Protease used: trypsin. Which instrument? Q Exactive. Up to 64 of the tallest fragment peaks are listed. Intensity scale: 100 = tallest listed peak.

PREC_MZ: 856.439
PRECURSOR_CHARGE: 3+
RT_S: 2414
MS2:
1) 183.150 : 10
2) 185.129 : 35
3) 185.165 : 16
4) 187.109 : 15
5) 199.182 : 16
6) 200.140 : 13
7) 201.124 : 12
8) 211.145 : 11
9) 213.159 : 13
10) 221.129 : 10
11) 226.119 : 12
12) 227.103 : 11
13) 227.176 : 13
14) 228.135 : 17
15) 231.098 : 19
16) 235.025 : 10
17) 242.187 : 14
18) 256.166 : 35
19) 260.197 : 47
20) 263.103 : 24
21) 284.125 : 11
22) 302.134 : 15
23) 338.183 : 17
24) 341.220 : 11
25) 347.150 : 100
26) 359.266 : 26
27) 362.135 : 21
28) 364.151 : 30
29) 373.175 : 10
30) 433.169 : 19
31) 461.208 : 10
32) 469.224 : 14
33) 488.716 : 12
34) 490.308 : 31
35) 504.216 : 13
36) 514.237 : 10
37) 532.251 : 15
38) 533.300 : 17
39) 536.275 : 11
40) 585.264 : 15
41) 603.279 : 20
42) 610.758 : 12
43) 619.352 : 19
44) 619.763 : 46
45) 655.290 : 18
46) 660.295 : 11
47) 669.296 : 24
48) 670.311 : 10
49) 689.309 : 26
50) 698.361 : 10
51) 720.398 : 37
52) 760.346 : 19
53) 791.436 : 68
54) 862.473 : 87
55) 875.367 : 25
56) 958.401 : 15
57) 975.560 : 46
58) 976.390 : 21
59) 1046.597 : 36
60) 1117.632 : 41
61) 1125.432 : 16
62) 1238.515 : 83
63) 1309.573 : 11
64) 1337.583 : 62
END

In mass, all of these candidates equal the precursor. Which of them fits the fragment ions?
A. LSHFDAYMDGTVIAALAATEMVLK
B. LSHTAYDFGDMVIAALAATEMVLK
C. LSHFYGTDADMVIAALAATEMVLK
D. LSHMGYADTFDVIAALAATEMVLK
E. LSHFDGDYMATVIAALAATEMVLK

Option D, LSHMGYADTFDVIAALAATEMVLK. Count the b and y ions that match: 16 for A, 16 for B, 17 for C, 21 for D and 16 for E.

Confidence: firm
Fragment annotation:
862.473  y(8)+
1238.515  b(11)+
791.436  y(7)+
1337.583  b(12)+
260.197  y(2)+
619.763  b(11)++
975.560  y(9)+
1117.632  y(11)+
720.398  y(6)+
1046.597  y(10)+
256.166  int(IAA)
185.129  int(IA)
490.308  y(4)+
364.151  int(DTF)
689.309  b(6)+
359.266  y(3)+
875.367  b(8)+
669.296  b(12)++
263.103  int(FD)
760.346  b(7)+
231.098  int(TE)
619.352  y(5)+
338.183  b(3)+
185.165  int(VI-CO)
302.134  int(ATE)
242.187  y(2)-H2O+
469.224  b(4)+
213.159  int(VI)
488.716  b(9)++
610.758  b(11)-H2O++
201.124  b(2)+
284.125  int(ATE-H2O)
660.295  b(12)-H2O++
373.175  int(AATE)
461.208  int(TEMV)